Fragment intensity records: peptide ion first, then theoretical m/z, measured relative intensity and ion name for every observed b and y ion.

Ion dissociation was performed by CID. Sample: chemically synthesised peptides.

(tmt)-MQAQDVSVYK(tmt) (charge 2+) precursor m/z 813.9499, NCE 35
m=361.211 i=289 "b1"
m=376.276 i=408 "y1"
m=489.269 i=434 "b2"
m=539.339 i=723 "y2"
m=560.306 i=250 "b3"
m=638.407 i=223 "y3"
m=688.365 i=302 "b4"
m=725.440 i=789 "y4"
m=803.392 i=907 "b5"
m=824.508 i=999 "y5"
m=902.460 i=473 "b6"
m=939.535 i=381 "y6"
m=989.492 i=302 "b7"
m=1067.593 i=276 "y7"
m=1088.561 i=250 "b8"
m=1138.631 i=368 "y8"
m=1251.624 i=250 "b9"
m=1266.689 i=210 "y9"

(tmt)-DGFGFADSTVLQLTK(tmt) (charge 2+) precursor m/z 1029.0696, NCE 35
m=345.197 i=90 "b1"
m=376.276 i=150 "y1"
m=402.219 i=50 "b2"
m=477.323 i=170 "y2"
m=549.287 i=100 "b3"
m=590.407 i=170 "y3"
m=606.308 i=120 "b4"
m=718.466 i=170 "y4"
m=726.419 i=40 "y11++"
m=753.377 i=200 "b5"
m=824.414 i=140 "b6"
m=831.550 i=310 "y5"
m=930.619 i=90 "y6"
m=939.441 i=999 "b7"
m=1118.698 i=729 "y8"
m=1127.521 i=100 "b9"
m=1226.589 i=150 "b10"
m=1233.725 i=130 "y9"
m=1304.762 i=150 "y10"
m=1339.673 i=130 "b11"
m=1451.831 i=40 "y11"
m=1467.732 i=140 "b12"
m=1508.852 i=110 "y12"
m=1580.816 i=70 "b13"
m=1655.921 i=20 "y13"
m=1681.864 i=50 "b14"
m=1712.942 i=140 "y14"

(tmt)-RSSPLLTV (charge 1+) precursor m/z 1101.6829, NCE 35
m=386.271 i=320 "b1"
m=445.302 i=100 "y4"
m=473.303 i=100 "b2"
m=542.355 i=190 "y5"
m=560.335 i=220 "b3"
m=629.387 i=20 "y6"
m=657.388 i=70 "b4"
m=770.472 i=250 "b5"
m=883.556 i=500 "b6"
m=984.604 i=999 "b7"

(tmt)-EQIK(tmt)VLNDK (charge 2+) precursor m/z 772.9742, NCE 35
m=359.213 i=70 "b1"
m=376.183 i=999 "y3"
m=473.300 i=50 "y6++"
m=487.271 i=599 "b2"
m=489.267 i=649 "y4"
m=528.845 i=30 "b5++"
m=529.842 i=20 "y7++"
m=585.387 i=50 "b6++"
m=588.335 i=40 "y5"
m=593.871 i=30 "y8++"
m=600.355 i=559 "b3"
m=642.408 i=40 "b7++"
m=699.922 i=579 "b8++"
m=945.593 i=290 "y6"
m=957.613 i=20 "b4"
m=1056.682 i=579 "b5"
m=1058.677 i=260 "y7"
m=1169.766 i=589 "b6"
m=1186.736 i=370 "y8"

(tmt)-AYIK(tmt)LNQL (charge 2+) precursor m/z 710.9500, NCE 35
m=301.207 i=80 "b1"
m=464.271 i=80 "b2"
m=467.810 i=160 "b4++"
m=524.352 i=60 "b5++"
m=577.355 i=60 "b3"
m=581.373 i=170 "b6++"
m=645.403 i=999 "b7++"
m=844.545 i=90 "y5"
m=934.613 i=30 "b4"
m=957.629 i=60 "y6"
m=1047.697 i=20 "b5"
m=1120.693 i=90 "y7"
m=1161.740 i=20 "b6"

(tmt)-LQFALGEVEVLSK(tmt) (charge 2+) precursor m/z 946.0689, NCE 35
m=343.254 i=666 "b1"
m=376.276 i=769 "y1"
m=463.308 i=953 "y2"
m=471.313 i=241 "b2"
m=545.321 i=34 "y8++"
m=576.392 i=941 "y3"
m=601.863 i=34 "y9++"
m=618.381 i=264 "b3"
m=637.382 i=11 "y10++"
m=675.460 i=999 "y4"
m=689.418 i=321 "b4"
m=774.945 i=103 "y12++"
m=802.502 i=368 "b5"
m=804.503 i=953 "y5"
m=859.524 i=241 "b6"
m=903.571 i=413 "y6"
m=988.567 i=241 "b7"
m=1032.614 i=999 "y7"
m=1087.635 i=184 "b8"
m=1089.635 i=758 "y8"
m=1202.719 i=368 "y9"
m=1216.677 i=241 "b9"
m=1273.756 i=264 "y10"
m=1315.746 i=161 "b10"
m=1420.825 i=161 "y11"
m=1428.830 i=149 "b11"
m=1515.862 i=80 "b12"
m=1548.883 i=115 "y12"

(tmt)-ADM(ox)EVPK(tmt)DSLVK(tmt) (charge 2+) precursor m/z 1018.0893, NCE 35
m=301.207 i=20 "b1"
m=376.276 i=210 "y1"
m=416.234 i=330 "b2"
m=475.344 i=90 "y2"
m=563.270 i=20 "b3"
m=588.428 i=40 "y3"
m=623.349 i=250 "b7++"
m=672.437 i=160 "y8++"
m=675.460 i=999 "y4"
m=680.863 i=120 "b8++"
m=692.312 i=210 "b4"
m=724.379 i=10 "b9++"
m=736.958 i=40 "y9++"
m=780.921 i=60 "b10++"
m=790.487 i=100 "y5"
m=791.381 i=360 "b5"
m=810.476 i=440 "y10++"
m=830.455 i=120 "b11++"
m=867.989 i=80 "y11++"
m=888.433 i=20 "b6"
m=1147.745 i=20 "y6"
m=1244.798 i=939 "y7"
m=1245.691 i=460 "b7"
m=1343.866 i=200 "y8"
m=1360.718 i=460 "b8"
m=1447.750 i=10 "b9"
m=1472.909 i=30 "y9"
m=1560.834 i=40 "b10"
m=1619.944 i=120 "y10"
m=1659.903 i=100 "b11"
m=1734.971 i=20 "y11"

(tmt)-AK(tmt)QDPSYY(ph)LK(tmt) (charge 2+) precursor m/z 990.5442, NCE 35
m=376.276 i=210 "y1"
m=489.360 i=50 "y2"
m=658.465 i=30 "b2"
m=732.389 i=110 "y3"
m=746.368 i=20 "b8++"
m=786.524 i=40 "b3"
m=802.910 i=10 "b9++"
m=840.444 i=20 "y9++"
m=895.453 i=30 "y4"
m=901.551 i=999 "b4"
m=982.485 i=40 "y5"
m=1079.538 i=709 "y6"
m=1194.565 i=30 "y7"
m=1248.699 i=10 "b7"
m=1604.813 i=20 "b9"

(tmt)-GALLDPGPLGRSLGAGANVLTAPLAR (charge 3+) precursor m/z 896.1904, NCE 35
m=584.397 i=10 "b4"
m=699.424 i=340 "b5"
m=869.010 i=10 "y18++"
m=994.574 i=999 "y21++"

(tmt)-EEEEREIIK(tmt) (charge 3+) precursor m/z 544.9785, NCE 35
m=245.184 i=10 "y2++"
m=359.213 i=60 "b1"
m=376.276 i=180 "y1"
m=444.297 i=250 "y5++"
m=451.724 i=160 "b5++"
m=488.255 i=120 "b2"
m=489.360 i=190 "y2"
m=508.819 i=999 "y6++"
m=516.246 i=100 "b6++"
m=572.788 i=40 "b7++"
m=573.340 i=120 "y7++"
m=602.444 i=100 "y3"
m=617.298 i=470 "b3"
m=629.330 i=50 "b8++"
m=637.861 i=110 "y8++"
m=731.486 i=150 "y4"
m=746.341 i=100 "b4"

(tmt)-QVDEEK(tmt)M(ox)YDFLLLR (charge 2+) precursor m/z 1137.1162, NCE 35
m=358.229 i=40 "b1"
m=401.287 i=20 "y3"
m=457.297 i=40 "b2"
m=514.371 i=20 "y4"
m=572.324 i=320 "b3"
m=661.440 i=999 "y5"
m=701.367 i=70 "b4"
m=722.415 i=20 "y9++"
m=776.466 i=40 "y6"
m=786.937 i=30 "y10++"
m=806.900 i=30 "b9++"
m=830.409 i=120 "b5"
m=851.458 i=270 "y11++"
m=908.971 i=10 "y12++"
m=936.976 i=50 "b11++"
m=939.530 i=50 "y7"
m=958.505 i=40 "y13++"
m=993.518 i=70 "b12++"
m=1050.060 i=140 "b13++"
m=1086.565 i=40 "y8"
m=1187.667 i=60 "b6"
m=1334.703 i=20 "b7"
m=1443.823 i=100 "y9"
m=1497.766 i=20 "b8"
m=1572.866 i=40 "y10"
m=1612.793 i=589 "b9"
m=1701.908 i=180 "y11"
m=1759.861 i=20 "b10"
m=1816.935 i=40 "y12"
m=1872.945 i=30 "b11"
m=1916.004 i=30 "y13"
m=1986.029 i=20 "b12"